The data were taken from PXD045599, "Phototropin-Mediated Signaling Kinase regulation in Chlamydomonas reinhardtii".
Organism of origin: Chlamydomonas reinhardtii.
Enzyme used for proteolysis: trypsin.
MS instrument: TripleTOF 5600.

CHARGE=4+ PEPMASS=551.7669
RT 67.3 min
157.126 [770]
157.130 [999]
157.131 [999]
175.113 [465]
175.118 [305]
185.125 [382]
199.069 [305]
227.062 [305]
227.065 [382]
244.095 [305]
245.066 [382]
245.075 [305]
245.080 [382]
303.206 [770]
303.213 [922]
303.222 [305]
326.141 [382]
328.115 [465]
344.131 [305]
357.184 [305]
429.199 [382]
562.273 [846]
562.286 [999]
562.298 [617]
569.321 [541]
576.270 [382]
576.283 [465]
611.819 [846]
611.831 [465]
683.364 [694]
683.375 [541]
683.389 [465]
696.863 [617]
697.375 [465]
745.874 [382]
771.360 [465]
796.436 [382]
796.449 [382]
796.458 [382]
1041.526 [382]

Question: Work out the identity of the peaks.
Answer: {"a2": 157.13, "y1": 175.12, "internal DAG": 244.10, "y2": 303.21, "b4": 429.20, "y9-H3PO4++": 562.27, "y4": 569.32, "y10-H3PO4++": 611.82, "y5": 683.36, "y12-H3PO4++": 696.86, "b8": 771.36, "y6": 796.45}

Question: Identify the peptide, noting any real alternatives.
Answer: ALEDVDAGLVT[Phospho]DEINHEKR
Probability: 0.99

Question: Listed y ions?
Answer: y1, y2, y4, y5 and y6.

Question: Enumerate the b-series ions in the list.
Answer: b4 and b8.

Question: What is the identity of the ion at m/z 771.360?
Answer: Peak m/z 771.360 -> b8: the first 8 residues (ALEDVDAG), charge 1+.